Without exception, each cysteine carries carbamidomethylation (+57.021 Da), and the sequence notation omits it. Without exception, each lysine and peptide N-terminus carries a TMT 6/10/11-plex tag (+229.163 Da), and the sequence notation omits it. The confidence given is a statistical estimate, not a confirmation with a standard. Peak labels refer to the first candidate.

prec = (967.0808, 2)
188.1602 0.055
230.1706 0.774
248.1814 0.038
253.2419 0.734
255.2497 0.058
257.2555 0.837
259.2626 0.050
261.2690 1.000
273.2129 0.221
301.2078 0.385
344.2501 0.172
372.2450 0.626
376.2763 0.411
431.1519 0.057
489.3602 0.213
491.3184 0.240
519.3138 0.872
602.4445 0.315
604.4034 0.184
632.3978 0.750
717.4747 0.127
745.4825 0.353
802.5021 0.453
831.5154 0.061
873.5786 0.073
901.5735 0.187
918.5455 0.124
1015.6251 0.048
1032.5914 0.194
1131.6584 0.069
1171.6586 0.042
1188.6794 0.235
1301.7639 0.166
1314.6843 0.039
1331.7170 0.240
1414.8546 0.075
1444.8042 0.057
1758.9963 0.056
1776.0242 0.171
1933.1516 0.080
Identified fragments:
ion	m/z
y1	376.2763
y2	489.3602
y3	602.4445
y4	717.4747
y5	831.5154
y6	918.5455
y7	1032.5914
y8	1131.6584
y9	1188.6794
y10	1301.7639
y11	1414.8546
b1	301.2078
b2	372.2450
b3	519.3138
b4	632.3978
b5	745.4825
b6	802.5021
b7	901.5735
b11	1331.7170
b12	1444.8042
y9-17	1171.6586
b11-17	1314.6843
a1	273.2129
a2	344.2501
a3	491.3184
a4	604.4034
a7	873.5786
prec	1933.1516
NSND internal	431.1519
cleaved tag	230.1706
Top hit: AAFLLGVNSNDLLK
Confidence: 0.99
Chemical formula: C83[13C]8H151N19[15N]2O24
Monoisotopic mass: 1932.1450 Da
Precursor mass error: +1.1 ppm
Matched intensity: 72%
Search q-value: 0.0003
Order not shown by the fragments: none

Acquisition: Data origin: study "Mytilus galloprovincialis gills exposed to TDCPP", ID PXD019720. This one is from Mytilus galloprovincialis. Sample conditions: run type: fraction series; material: gills; mixed conditions: control, solvent control (acetone) and TDCPP 10 µg/L at 7 and 28 days; extract: high pH reversed-phase peptide fraction; fraction: fraction 8. The sample was digested using trypsin. Instrument used: LTQ Orbitrap Elite.